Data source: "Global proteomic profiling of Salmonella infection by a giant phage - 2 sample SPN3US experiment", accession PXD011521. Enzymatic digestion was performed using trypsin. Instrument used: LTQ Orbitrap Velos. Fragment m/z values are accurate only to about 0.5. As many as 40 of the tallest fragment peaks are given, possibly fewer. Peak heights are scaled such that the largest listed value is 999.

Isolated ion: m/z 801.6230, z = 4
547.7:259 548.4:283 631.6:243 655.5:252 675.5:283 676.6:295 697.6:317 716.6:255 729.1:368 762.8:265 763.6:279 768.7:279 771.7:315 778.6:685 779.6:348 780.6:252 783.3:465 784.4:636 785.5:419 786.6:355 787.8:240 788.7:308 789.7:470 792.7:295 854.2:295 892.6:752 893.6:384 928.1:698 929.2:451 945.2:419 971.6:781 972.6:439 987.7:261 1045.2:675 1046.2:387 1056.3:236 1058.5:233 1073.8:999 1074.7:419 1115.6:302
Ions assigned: 655.5 (y11++); 675.5 (b12++); 768.7 (b14++); 892.6 (y15++); 928.1 (y16++); 971.6 (y17++); 1045.2 (y18++); 1058.5 (b9); 1073.8 (y19++); 1115.6 (b10)
Top candidate: DELKDLAC(+57.02)LGFSADLVM(+15.99)QSFC(+57.02)HTAAYPK (90%); alternatively DELKDLAC(+57.02)LGFSSDLVMQSFC(+57.02)HTAAYPK (5%)
Elemental formula: C140H215N35O45S3 | Precursor error: -4.5 ppm | Explained intensity: 33% | Backbone bonds with an ion: 7 of 27 | Precursor neutral mass: 3202.463 Da | Residues whose order the peaks leave open: D1-L9, L15-M17, Q18-K28